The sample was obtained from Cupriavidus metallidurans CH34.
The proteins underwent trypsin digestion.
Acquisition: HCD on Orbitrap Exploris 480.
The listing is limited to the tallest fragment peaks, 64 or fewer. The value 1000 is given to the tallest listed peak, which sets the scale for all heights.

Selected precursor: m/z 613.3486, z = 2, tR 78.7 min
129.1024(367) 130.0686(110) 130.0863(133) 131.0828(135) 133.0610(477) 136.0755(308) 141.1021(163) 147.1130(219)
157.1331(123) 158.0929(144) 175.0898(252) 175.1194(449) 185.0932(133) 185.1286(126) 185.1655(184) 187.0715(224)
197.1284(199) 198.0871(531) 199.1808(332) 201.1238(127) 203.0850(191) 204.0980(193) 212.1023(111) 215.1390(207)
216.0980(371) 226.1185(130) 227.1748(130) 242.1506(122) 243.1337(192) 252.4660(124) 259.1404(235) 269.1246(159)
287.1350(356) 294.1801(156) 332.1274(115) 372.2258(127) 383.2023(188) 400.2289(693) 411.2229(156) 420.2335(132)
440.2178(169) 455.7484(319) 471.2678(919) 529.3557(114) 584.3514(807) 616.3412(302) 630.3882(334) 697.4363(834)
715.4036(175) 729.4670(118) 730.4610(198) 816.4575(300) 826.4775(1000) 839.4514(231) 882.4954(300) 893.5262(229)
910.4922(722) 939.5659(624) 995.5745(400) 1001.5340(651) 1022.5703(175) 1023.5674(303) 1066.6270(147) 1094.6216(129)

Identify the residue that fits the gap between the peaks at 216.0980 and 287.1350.
Taking the difference yields 71.0370, in agreement with alanine (A), residue mass 71.0371.

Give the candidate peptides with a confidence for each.
ASGALELLAPQR
Confidence: almost certain
Next best: none in contention

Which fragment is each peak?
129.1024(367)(n/a) 130.0686(110)(n/a) 130.0863(133)(n/a) 131.0828(135)(a2+) 133.0610(477)(n/a) 136.0755(308)(n/a) 141.1021(163)(n/a) 147.1130(219)(n/a)
157.1331(123)(n/a) 158.0929(144)(y1-NH3+) 175.0898(252)(n/a) 175.1194(449)(y1+) 185.0932(133)(n/a) 185.1286(126)(n/a) 185.1655(184)(n/a) 187.0715(224)(n/a)
197.1284(199)(n/a) 198.0871(531)(b3-H2O+) 199.1808(332)(n/a) 201.1238(127)(n/a) 203.0850(191)(n/a) 204.0980(193)(n/a) 212.1023(111)(n/a) 215.1390(207)(n/a)
216.0980(371)(b3+) 226.1185(130)(n/a) 227.1748(130)(n/a) 242.1506(122)(int(GAL)) 243.1337(192)(n/a) 252.4660(124)(n/a) 259.1404(235)(a4+) 269.1246(159)(b4-H2O+)
287.1350(356)(b4+) 294.1801(156)(n/a) 332.1274(115)(n/a) 372.2258(127)(n/a) 383.2023(188)(y3-NH3+) 400.2289(693)(y3+) 411.2229(156)(n/a) 420.2335(132)(n/a)
440.2178(169)(n/a) 455.7484(319)(n/a) 471.2678(919)(y4+) 529.3557(114)(n/a) 584.3514(807)(y5+) 616.3412(302)(n/a) 630.3882(334)(n/a) 697.4363(834)(y6+)
715.4036(175)(n/a) 729.4670(118)(n/a) 730.4610(198)(n/a) 816.4575(300)(n/a) 826.4775(1000)(n/a) 839.4514(231)(n/a) 882.4954(300)(n/a) 893.5262(229)(n/a)
910.4922(722)(n/a) 939.5659(624)(y8+) 995.5745(400)(n/a) 1001.5340(651)(n/a) 1022.5703(175)(n/a) 1023.5674(303)(n/a) 1066.6270(147)(n/a) 1094.6216(129)(n/a)